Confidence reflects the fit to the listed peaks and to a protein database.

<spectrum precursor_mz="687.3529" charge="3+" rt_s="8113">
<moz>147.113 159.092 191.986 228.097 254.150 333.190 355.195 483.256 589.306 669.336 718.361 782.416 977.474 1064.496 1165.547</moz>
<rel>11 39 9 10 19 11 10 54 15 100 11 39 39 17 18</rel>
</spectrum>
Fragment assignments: 147.113 is y1, 669.336 is b6, 718.361 is y6, 782.416 is b7
Best candidate: NPTPMKLSTMIQLEEAEK (0.60)
Neutral mass: 2059.037 Da

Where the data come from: Taxon: Caenorhabditis elegans. The sample: material: whole animals, neuronal proteins labelled by TurboID; genotype: pan-neuronal pkc-1(A160E) gain of function; pan-neuronal TurboID; time: young adult; extract: streptavidin-enriched proteins, total peptides. The enzyme used for digestion was trypsin. Fragmentation: HCD; instrument: Q Exactive HF.